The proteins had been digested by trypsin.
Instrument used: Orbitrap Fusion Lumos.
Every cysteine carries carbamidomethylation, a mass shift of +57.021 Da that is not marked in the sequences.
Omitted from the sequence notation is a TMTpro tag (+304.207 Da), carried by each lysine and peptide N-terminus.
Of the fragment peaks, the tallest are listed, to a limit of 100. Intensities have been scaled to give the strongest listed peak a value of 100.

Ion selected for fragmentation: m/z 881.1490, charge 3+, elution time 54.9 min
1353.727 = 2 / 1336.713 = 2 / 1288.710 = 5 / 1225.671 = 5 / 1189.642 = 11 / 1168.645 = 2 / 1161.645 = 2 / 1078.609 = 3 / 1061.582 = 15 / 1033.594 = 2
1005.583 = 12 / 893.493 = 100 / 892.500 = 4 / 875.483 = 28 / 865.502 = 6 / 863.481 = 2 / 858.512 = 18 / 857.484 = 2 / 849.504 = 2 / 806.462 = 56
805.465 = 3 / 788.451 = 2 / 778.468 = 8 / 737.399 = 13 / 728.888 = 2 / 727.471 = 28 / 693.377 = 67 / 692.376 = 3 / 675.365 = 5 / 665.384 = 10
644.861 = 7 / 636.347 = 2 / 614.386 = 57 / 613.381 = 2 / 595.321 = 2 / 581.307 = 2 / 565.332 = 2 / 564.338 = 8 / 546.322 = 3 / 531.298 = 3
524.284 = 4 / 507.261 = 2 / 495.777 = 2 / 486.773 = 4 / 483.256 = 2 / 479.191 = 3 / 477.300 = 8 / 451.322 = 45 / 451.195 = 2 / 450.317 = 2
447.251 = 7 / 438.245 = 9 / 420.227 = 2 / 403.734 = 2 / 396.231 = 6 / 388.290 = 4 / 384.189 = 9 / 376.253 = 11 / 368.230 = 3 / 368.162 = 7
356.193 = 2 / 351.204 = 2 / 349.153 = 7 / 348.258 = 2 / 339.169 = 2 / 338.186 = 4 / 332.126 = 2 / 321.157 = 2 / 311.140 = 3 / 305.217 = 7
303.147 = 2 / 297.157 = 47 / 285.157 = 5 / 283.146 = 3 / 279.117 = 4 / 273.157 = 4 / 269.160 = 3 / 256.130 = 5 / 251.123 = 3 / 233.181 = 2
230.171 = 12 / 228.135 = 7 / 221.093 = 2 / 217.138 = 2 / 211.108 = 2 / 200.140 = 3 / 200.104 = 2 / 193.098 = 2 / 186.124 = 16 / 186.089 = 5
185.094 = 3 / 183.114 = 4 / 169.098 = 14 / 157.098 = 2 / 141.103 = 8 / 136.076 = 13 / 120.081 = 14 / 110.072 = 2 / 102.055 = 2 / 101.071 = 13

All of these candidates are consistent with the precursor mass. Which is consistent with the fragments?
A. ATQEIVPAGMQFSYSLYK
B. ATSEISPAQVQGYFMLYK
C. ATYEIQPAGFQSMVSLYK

Answer B: ATSEISPAQVQGYFMLYK. In terms of matched b and y ions, the counts are 5 for A, 17 for B and 5 for C.

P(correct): 0.99
Annotated peaks:
- 893.49: b6+
- 693.38: b4+
- 614.39: y2+
- 806.46: b5+
- 297.16: internal PAQ
- 451.32: y1+
- 727.47: y3+
- 858.51: y4+
- 1061.58: b8+
- 120.08: immonium F
- 169.10: internal PA
- 136.08: immonium Y
- 101.07: immonium Q
- 1005.58: y5+
- 376.25: b1+
- 1189.64: b9+
- 665.38: a4+
- 384.19: internal SPAQ
- 477.30: b2+
- 778.47: a5+
- 564.34: b3+
- 141.10: internal PA-CO
- 349.15: internal QGY
- 305.22: whole tag
- 228.14: internal QV
- 368.16: internal GYF
- 865.50: a6+
- 1288.71: b10+
- 1225.67: y7+
- 285.16: internal VQG
- 186.09: internal QG
- 256.13: internal SPA
- 675.37: b4-H2O+
- 524.28: internal PAQVQ
- 279.12: internal FM
- 251.12: internal FM-CO
- 200.14: internal QV-CO
- 185.09: internal SP
- 283.15: internal YF-CO
- 311.14: internal YF
- 546.32: b3-H2O+
- 581.31: internal PAQVQG
- 193.10: internal GY-CO
- 1161.65: a9+
- 221.09: internal GY
- 788.45: b5-H2O+
- 1033.59: a8+
- 356.19: internal QVQ
- 102.06: immonium E
- 157.10: internal SP-CO
- 1168.65: y6+
- 348.26: a1+
- 200.10: internal AQ
- 1353.73: y8+